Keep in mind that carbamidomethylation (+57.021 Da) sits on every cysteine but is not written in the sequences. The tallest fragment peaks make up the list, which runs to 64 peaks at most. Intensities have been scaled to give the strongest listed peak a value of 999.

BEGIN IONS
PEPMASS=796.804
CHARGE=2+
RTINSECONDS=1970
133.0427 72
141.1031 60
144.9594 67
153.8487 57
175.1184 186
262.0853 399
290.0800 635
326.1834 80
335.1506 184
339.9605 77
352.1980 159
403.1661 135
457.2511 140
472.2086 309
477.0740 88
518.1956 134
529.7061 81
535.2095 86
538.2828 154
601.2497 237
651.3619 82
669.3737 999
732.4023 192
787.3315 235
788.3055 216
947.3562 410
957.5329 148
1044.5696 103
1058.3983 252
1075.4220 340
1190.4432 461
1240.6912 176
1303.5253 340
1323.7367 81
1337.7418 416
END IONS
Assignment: CELDQCWEHCR [99%]
Modified residues: only the fixed ones | Elemental formula: C63H93N21O22S3 | Bond coverage: 9 of 10 | Observed mass: 1591.593 Da | Order not shown by the fragments: C1-E2
Explained peaks: y1 (175.1184), y2 (335.1506), y3 (472.2086), y4 (601.2497), y5 (787.3315), y6 (947.3562), y7 (1075.4220), y8 (1190.4432), y9 (1303.5253), b2 (290.0800), b3 (403.1661), b4 (518.1956), y7-NH3 (1058.3983), y7-NH3++ (529.7061), a1 (133.0427), a2 (262.0853), precursor-NH3++ (788.3055)

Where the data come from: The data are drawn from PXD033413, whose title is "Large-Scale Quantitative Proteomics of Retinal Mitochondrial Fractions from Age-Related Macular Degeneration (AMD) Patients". Species sampled: Homo sapiens. Conditions of this sample: material: retinal pigment epithelium, organelle-enriched fraction; clinical group: no AMD (Minnesota Grading System stage 1). Proteolysis was carried out with trypsin. Source instrument: Orbitrap Fusion Lumos.